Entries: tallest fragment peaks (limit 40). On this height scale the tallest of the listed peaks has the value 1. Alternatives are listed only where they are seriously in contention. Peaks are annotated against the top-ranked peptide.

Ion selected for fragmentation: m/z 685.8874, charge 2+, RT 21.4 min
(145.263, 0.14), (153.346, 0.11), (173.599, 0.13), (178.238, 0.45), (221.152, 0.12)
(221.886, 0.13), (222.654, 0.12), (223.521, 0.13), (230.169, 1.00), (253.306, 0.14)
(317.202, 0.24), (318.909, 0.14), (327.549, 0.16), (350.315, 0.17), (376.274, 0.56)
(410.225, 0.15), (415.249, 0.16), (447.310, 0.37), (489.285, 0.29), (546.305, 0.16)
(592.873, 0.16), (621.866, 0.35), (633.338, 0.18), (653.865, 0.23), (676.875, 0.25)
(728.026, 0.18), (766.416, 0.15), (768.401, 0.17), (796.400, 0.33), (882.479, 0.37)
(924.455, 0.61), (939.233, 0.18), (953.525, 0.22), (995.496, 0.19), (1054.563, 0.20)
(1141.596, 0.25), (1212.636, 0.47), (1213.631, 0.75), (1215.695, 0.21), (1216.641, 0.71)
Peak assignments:
376.274 y1
447.310 y2
882.479 y6
953.525 y7
1054.563 y8
317.202 b1
489.285 b3
546.305 b4
633.338 b5
796.400 b6
924.455 b7
995.496 b8
768.401 a6
676.875 parent-H2O++
230.169 whole tag
Top hit: [TMT6plex]-STAGSYQAK[TMT6plex] - 99%
Modified residues: a TMT 6/10/11-plex tag on the N-terminus and a TMT 6/10/11-plex tag on K9; Elemental formula: C54[13C]8H101N13[15N]2O19; Precursor mass error: -0.3 ppm; Bonds covered: 8 of 8; From protein: FAD dependent oxidoreductase domain-containing protein (PIPOX, A0ABI8ALK1); Organism: Felis catus; Neutral mass: 1369.760 Da; Order not shown by the fragments: none

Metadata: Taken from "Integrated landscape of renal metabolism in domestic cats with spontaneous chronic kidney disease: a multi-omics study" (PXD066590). Taxon: Felis catus. The sample: material: kidney medulla. The digest was prepared with trypsin. Run on Orbitrap Fusion Lumos.